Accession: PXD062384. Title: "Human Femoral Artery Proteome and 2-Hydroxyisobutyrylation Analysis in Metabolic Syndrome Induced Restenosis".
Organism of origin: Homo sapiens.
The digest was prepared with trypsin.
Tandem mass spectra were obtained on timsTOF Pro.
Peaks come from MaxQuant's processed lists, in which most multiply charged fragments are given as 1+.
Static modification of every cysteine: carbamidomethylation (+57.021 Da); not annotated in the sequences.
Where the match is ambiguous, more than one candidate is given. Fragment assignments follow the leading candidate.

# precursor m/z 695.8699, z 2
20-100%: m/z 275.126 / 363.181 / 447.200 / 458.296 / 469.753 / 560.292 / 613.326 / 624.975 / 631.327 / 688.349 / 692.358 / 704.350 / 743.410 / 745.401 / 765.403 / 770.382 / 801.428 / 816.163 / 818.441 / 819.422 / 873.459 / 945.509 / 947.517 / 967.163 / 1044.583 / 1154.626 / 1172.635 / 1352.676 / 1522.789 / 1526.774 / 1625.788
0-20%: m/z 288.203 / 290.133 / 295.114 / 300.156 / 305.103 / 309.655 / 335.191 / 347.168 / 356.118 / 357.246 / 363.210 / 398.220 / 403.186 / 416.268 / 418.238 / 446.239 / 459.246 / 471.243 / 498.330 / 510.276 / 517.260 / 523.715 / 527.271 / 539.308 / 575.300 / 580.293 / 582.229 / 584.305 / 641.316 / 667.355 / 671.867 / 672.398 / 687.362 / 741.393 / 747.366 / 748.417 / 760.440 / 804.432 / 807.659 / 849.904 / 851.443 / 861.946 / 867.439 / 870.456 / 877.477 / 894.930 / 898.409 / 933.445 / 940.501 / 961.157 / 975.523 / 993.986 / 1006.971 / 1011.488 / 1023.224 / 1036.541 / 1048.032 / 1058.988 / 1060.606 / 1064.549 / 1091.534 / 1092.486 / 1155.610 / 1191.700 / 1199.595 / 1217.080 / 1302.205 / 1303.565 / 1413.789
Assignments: [(357.246, "y3 +PLK"), (458.296, "y4 +T"), (672.398, "y6 +N(deam)V"), (945.509, "y8 +WS"), (1044.583, "y9 +V"), (1172.635, "y10 +Q"), (347.168, "b3 +AFQ"), (446.239, "b4 +V"), (933.445, "b8"), (1154.626, "y10-H2O"), (1155.610, "y10-NH3"), (687.362, "p-NH3^2+")]
Proposed sequence: AFQVWSN(deam)VTPLK
Probability correct: 0.95
Also possible: none close
Mods: deamidation on N7
Molecular formula: C66H99N15O18
Theoretical neutral mass: 1389.7293 Da
Precursor mass error: -2.9 ppm
Cleavages seen: 6 of 11
Taxon: Homo sapiens
Measured neutral mass: 1389.725 Da
Residues whose order the peaks leave open: A1-F2, W5-S6, N7-V8, P10-K12